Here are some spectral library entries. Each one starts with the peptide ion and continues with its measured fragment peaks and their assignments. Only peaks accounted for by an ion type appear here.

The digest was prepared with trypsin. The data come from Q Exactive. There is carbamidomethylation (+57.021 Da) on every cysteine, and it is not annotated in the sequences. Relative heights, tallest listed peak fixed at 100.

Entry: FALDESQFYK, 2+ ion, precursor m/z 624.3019
picco 120.081: 100 immonium F; picco 191.118: 32 a_2; picco 219.113: 20 b_2; picco 916.412: 12 y_7;
picco 1029.491: 9 y_8; picco 457.245: 9 y_3; picco 147.113: 8 y_1; picco 310.177: 7 y_2;
picco 245.077: 6 int. DE; picco 129.103: 6 y_1-H2O; picco 229.118: 6 int. LD; picco 672.336: 5 y_5;
picco 136.076: 5 immonium Y; picco 801.378: 5 y_6; picco 216.098: 5 int. SQ; picco 157.134: 4 int. AL-CO;
picco 363.168: 4 int. SQF; picco 201.124: 3 int. LD-CO; picco 130.087: 3 y_1-NH3; picco 327.131: 3 int. ESQ-H2O;
picco 1100.531: 2 y_9; picco 345.143: 2 int. ESQ; picco 585.306: 2 y_4; picco 314.101: 2 int. DES-H2O;
picco 185.129: 2 int. AL; picco 358.162: 2 int. LDE; picco 568.281: 1 y_4-NH3; picco 332.111: 1 int. DES;
picco 102.056: 1 immonium E; picco 460.166: 1 int. DESQ; picco 217.082: 1 int. ES
Match confidence: 99%

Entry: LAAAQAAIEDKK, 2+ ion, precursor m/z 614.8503
picco 185.129: 100 b_2; picco 157.134: 52 a_2; picco 256.166: 51 b_3; picco 774.438: 51 y_7;
picco 129.103: 42 y_1-H2O; picco 275.208: 33 y_2; picco 703.400: 33 y_6; picco 885.472: 32 y_8-NH3;
picco 271.140: 24 int. AAQ; picco 143.082: 23 int. AA; picco 115.087: 23 int. AA-CO; picco 1044.568: 20 y_10;
picco 973.532: 19 y_9; picco 519.278: 17 y_4; picco 200.103: 17 int. AQ; picco 390.235: 15 y_3;
picco 342.178: 14 int. AAAQ; picco 101.071: 14 immonium Q; picco 632.362: 14 y_5; picco 147.113: 13 y_1;
picco 902.490: 13 y_8; picco 244.130: 10 int. DK; picco 214.119: 9 int. AAA; picco 327.204: 7 b_4;
picco 299.209: 6 a_4; picco 358.162: 5 int. IED; picco 373.172: 5 int. EDK; picco 130.086: 5 y_1-NH3;
picco 455.262: 4 b_5; picco 501.268: 4 y_4-H2O; picco 257.197: 4 y_2-H2O; picco 384.227: 4 int. QAAI;
picco 884.482: 3 y_8-H2O; picco 438.238: 3 b_5-NH3
Match confidence: 99%

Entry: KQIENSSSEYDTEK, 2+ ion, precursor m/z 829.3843
picco 129.103: 100 y_1-H2O; picco 240.134: 32 b_2-NH3; picco 377.203: 27 y_3; picco 147.113: 27 y_1;
picco 239.150: 26 b_2-H2O; picco 130.087: 21 y_1-NH3; picco 136.076: 21 immonium Y; picco 1159.464: 16 y_10;
picco 258.145: 15 y_2-H2O; picco 492.230: 13 y_4; picco 655.294: 12 y_5; picco 102.055: 12 immonium E;
picco 257.161: 10 b_2; picco 214.155: 10 int. QI-CO; picco 370.246: 9 b_3; picco 276.156: 7 y_2;
picco 1401.588: 7 y_12; picco 101.071: 7 immonium Q; picco 1003.471: 5 b_9; picco 871.364: 5 y_7;
picco 217.082: 5 int. SE; picco 958.403: 5 y_8; picco 1045.426: 5 y_9; picco 242.151: 5 int. QI;
picco 1271.477: 4 y_11-NH3; picco 784.334: 4 y_6; picco 509.187: 4 int. EYDT; picco 101.108: 4 a_1;
picco 279.097: 4 int. YD; picco 596.298: 3 b_5-NH3; picco 202.083: 3 int. NS; picco 352.234: 3 b_3-H2O
Match confidence: 99%

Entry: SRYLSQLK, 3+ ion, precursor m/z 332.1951
picco 244.141: 100 b_2; picco 227.114: 92 b_2-NH3; picco 136.076: 66 immonium Y; picco 129.103: 61 y_1-H2O;
picco 407.205: 49 b_3; picco 379.210: 36 a_3; picco 147.113: 35 y_1; picco 371.230: 30 y_3-NH3;
picco 475.289: 30 y_4; picco 442.267: 28 int. LSQL; picco 260.197: 27 y_2; picco 130.087: 27 y_1-NH3;
picco 492.296: 11 a_4; picco 112.088: 10 immonium R-NH3; picco 101.072: 10 immonium Q; picco 242.187: 10 y_2-H2O;
picco 520.292: 8 b_4; picco 370.247: 6 y_3-H2O
Match confidence: 98%

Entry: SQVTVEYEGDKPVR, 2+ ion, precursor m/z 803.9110
picco 216.099: 100 b_2; picco 499.337: 60 y_4; picco 963.495: 30 y_8; picco 1092.534: 30 y_9;
picco 1292.655: 26 y_11; picco 371.241: 16 y_3; picco 398.205: 16 b_4-H2O; picco 1191.606: 16 y_10;
picco 201.124: 15 int. VT; picco 315.167: 13 b_3; picco 800.424: 13 y_7; picco 1391.724: 13 y_12;
picco 671.384: 12 y_6; picco 175.119: 11 y_1; picco 173.129: 8 int. VT-CO; picco 199.071: 7 b_2-NH3;
picco 416.216: 7 b_4; picco 183.113: 6 int. VT-H2O; picco 497.275: 4 b_5-H2O; picco 136.076: 4 immonium Y;
picco 188.104: 4 a_2; picco 1074.523: 4 y_9-H2O; picco 229.119: 3 int. VE; picco 482.312: 3 y_4-NH3;
picco 101.072: 3 immonium Q; picco 399.194: 2 b_4-NH3; picco 482.250: 2 y_8^2; picco 354.215: 2 y_3-NH3;
picco 312.154: 2 int. TVE-H2O; picco 298.137: 2 b_3-NH3; picco 198.088: 2 b_2-H2O; picco 297.156: 1 b_3-H2O;
picco 265.117: 1 int. EY-CO; picco 293.113: 1 int. EY; picco 102.055: 1 immonium E; picco 330.166: 1 int. TVE
Match confidence: 99%

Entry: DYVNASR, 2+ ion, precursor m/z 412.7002
picco 136.076: 100 immonium Y; picco 251.103: 75 a_2; picco 175.119: 51 y_1; picco 546.301: 44 y_5;
picco 447.232: 32 y_4; picco 158.093: 25 y_1-NH3; picco 245.125: 16 y_2-NH3; picco 262.151: 14 y_2;
picco 430.205: 7 y_4-NH3; picco 279.097: 7 b_2; picco 333.189: 6 y_3
Match confidence: 95%